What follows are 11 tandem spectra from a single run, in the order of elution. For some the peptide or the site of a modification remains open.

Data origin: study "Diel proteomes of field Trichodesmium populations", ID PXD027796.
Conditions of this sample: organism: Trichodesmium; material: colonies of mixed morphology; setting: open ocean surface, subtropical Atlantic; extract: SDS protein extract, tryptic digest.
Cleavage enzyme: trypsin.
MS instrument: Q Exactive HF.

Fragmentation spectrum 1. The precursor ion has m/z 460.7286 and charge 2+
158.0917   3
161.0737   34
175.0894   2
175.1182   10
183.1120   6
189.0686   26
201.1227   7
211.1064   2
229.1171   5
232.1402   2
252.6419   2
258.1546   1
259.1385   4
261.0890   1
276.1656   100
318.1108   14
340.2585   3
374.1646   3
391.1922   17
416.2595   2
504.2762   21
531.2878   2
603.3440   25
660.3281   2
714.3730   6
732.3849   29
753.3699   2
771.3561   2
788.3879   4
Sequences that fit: no peptide assigned
Neutral mass: 919.443 Da

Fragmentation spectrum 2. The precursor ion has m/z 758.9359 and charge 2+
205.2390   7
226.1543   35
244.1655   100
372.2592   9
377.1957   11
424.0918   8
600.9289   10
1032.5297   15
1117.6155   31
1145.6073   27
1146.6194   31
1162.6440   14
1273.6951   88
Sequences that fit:
  YGRPLLGC(pam)TIKPK	35%
Neutral mass: 1515.857 Da
Labelled peaks: 244.17 y2, 1273.70 b11, 226.15 y2-18, 1146.62 b10 13C, 1117.62 a10, 1145.61 b10, 1032.53 b9, 377.20 b3, 372.26 y3

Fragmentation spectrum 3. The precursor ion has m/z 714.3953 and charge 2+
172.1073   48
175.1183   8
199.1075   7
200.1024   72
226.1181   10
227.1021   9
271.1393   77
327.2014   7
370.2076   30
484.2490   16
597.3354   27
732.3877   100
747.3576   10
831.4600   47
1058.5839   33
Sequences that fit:
  (cam)-AAAVNIVPTSTGAAK	40%
Neutral mass: 1426.776 Da
Labelled peaks: 732.39 y8, 271.14 b3, 200.10 b2, 172.11 a2, 831.46 y9, 1058.58 y11, 370.21 b4, 597.34 b6, 484.25 b5, 327.20 int VNI, 199.11 int PT

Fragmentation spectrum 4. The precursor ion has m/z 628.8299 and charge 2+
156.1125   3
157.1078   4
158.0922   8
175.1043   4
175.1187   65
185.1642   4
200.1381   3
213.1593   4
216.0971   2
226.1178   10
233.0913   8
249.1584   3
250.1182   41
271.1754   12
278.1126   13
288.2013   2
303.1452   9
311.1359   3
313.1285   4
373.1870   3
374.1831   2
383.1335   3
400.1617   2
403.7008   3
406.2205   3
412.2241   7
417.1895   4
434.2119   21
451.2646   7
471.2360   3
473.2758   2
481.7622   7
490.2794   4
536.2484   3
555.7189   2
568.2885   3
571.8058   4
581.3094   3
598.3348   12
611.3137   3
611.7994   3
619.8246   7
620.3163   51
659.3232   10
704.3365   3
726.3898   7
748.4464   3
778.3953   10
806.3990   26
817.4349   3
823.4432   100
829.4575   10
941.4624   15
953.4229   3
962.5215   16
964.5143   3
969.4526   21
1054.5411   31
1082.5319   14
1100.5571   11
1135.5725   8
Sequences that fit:
  NYRPQFYIR	99%
Elemental formula: C59H85N17O14
Explained intensity: 83%
Bond coverage: 8 of 8
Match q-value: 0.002
Neutral mass: 1255.645 Da
Labelled peaks: 823.44 y6, 175.12 y1, 620.32 p-17^2, 250.12 a2, 1054.54 a8, 806.40 b6, 434.21 b3, 969.45 b7, 962.52 y7-17, 941.46 a7, 1082.53 b8, 278.11 b2, 598.33 y4, 271.18 y2-17, 226.12 int PQ, 778.40 a6, 659.32 b5, 158.09 y1-17, 412.22 y6^2, 726.39 y5, 619.82 p-18^2, 451.26 y3, 481.76 y7-17^2, 157.11 y1-18, 417.19 b3-17, 571.81 y8^2, 490.28 y7^2, 536.25 int PQFY, 403.70 b6^2, 406.22 a3, 311.14 int FY, 581.31 y4-17, 373.19 int PQF, 288.20 y2

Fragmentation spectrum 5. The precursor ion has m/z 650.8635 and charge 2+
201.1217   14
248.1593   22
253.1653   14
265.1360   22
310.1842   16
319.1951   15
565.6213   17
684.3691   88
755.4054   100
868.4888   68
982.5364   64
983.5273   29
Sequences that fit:
  (cam)-LRLEDAINATK	25%
  (cam)-LRIEDALNATK	25%
  LRLE(cam)DAINATK	10%
  LRLED(cam)AINATK	10%
Neutral mass: 1299.712 Da
Labelled peaks, assuming the first: 755.41 b6, 684.37 b5, 868.49 b7, 982.54 b8, 248.16 y2, 310.18 b2-17, 319.20 y3

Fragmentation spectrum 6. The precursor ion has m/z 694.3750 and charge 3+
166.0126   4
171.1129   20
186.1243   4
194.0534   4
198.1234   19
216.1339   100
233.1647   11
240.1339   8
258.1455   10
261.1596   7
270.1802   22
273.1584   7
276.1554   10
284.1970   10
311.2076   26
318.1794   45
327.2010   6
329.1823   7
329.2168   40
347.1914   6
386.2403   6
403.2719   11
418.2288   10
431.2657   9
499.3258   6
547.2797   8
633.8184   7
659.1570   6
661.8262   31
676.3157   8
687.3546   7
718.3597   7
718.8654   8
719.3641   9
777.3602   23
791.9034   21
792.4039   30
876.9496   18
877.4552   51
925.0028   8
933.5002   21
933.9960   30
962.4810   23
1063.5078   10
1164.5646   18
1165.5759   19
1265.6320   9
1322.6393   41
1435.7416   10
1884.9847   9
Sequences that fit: unassigned
Neutral mass: 2080.103 Da

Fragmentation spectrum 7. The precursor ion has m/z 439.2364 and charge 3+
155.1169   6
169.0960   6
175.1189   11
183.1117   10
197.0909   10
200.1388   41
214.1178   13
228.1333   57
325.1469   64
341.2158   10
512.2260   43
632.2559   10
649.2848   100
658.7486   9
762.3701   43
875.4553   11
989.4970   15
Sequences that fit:
  VNLNLIHC(pam)YR	75%
Neutral mass: 1314.687 Da
Labelled peaks: 649.28 y4, 325.15 y4^2, 228.13 int NL, 762.37 y5, 512.23 y3, 200.14 int NL-28, 989.50 y7, 214.12 b2, 175.12 y1, 875.46 y6, 197.09 b2-17, 341.22 int LNL, 632.26 y4-17

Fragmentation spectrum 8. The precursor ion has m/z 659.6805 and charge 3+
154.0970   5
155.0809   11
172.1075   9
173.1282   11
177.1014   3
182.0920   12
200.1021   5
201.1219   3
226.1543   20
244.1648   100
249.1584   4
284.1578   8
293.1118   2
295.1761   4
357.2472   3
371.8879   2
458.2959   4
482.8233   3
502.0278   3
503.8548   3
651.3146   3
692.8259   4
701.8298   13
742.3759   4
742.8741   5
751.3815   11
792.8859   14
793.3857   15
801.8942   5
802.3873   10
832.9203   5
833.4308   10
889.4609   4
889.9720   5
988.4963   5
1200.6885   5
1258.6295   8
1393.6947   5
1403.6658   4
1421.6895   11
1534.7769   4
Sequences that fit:
  QALYEND(me)RDSITVTIPK	10%
  QALYENDRD(me)SITVTIPK	10%
  QALYENDR(me)DSITVTIPK	10%
  QALYE(me)NDRDSITVTIPK	5%
The peaks do not settle the modification site.
Neutral mass: 1976.020 Da
Labelled peaks, assuming the first: 244.16 y2, 226.15 y2-18, 701.83 b12-18^2, 182.09 b2-18, 173.13 int SI-28, 751.38 y13^2, 802.39 b14-17^2, 172.11 a2, 200.10 b2, 742.87 y13-17^2, 801.89 b14-18^2, 832.92 y14^2, 742.38 y13-18^2, 295.18 b3-18, 889.46 y15^2, 458.30 y4, 357.25 y3, 651.31 b11-18^2, 201.12 int SI, 293.11 int YE

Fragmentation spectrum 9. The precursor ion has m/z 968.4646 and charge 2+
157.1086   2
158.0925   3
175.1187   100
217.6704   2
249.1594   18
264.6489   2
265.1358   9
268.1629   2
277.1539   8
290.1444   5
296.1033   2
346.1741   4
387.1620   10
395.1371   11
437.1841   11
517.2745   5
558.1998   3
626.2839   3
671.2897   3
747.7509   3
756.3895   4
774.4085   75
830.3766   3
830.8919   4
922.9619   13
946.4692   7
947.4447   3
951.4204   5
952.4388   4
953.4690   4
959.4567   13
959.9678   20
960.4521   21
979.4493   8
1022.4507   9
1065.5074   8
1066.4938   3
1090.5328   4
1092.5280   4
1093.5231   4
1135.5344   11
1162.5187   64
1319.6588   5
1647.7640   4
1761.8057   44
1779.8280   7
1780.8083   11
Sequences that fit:
  YIC(cam)YALLAGDASVLNDR, carrying a sodium ion in place of a proton (+21.982 Da) at an undetermined site	40%
Neutral mass: 1934.915 Da
Labelled peaks: 175.12 y1, 774.41 y7, 1162.52 b10, 1761.81 b16, 249.16 a2, 959.46 p-18^2, 437.18 b3, 395.14 int C(cam)YA, 1135.53 y11-17, 387.16 y3-17, 1022.45 y10-17, 277.15 b2, 951.42 y9-17, 517.27 y4, 290.14 y2, 1319.66 y13-17, 158.09 y1-17, 671.29 b5, 157.11 y1-18

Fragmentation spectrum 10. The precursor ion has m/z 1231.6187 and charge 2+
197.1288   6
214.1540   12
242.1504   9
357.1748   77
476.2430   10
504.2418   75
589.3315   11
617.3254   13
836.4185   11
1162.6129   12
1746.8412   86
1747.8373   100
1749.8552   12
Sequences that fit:
  (cam)-ALDFIVPGEWDNLVGFENTIR	40%
Neutral mass: 2461.223 Da
Labelled peaks: 1747.84 y15 13C, 1746.84 y15, 357.17 b3, 504.24 b4, 617.33 b5, 1162.61 y10, 214.15 a2, 589.33 a5, 836.42 y7, 242.15 b2, 197.13 int VP

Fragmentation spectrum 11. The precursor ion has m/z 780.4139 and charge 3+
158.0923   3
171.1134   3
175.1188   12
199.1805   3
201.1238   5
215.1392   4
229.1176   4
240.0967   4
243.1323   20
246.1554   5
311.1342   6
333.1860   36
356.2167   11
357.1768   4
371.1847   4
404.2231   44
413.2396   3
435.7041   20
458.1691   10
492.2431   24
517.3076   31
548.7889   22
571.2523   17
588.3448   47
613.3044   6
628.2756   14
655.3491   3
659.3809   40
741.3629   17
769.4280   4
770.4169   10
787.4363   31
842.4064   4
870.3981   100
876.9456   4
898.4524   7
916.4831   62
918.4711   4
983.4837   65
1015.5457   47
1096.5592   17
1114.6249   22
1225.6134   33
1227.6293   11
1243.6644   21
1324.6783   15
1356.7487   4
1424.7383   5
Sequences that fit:
  M(ox)D(-h2o)NVIGLEIIEVVEQAAIASAR	85%
Elemental formula: C101H171N27O34S
Explained intensity: 87%
Bond coverage: 18 of 21
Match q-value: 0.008
Neutral mass: 2338.220 Da
Labelled peaks: 870.40 b8, 983.48 b9, 916.48 y9, 588.34 y6, 1015.55 y10, 404.22 y4, 659.38 y7, 333.19 y3, 1225.61 b11, 787.44 y8, 517.31 y5, 1114.62 y11, 1243.66 y12, 243.13 int LE, 571.25 b5, 741.36 b7, 1096.56 b10, 1324.68 b12, 628.28 b6, 175.12 y1, 356.22 int LEI, 770.42 y8-17, 458.17 b4, 311.13 int D(-h2o)NV, 246.16 y2, 201.12 int EV-28, 229.12 int EV, 1356.75 y13, 842.41 a8, 769.43 y8-18, 215.14 int LE-28, 357.18 int VEQ, 413.24 int IGLE, 158.09 y1-17, 171.11 int IG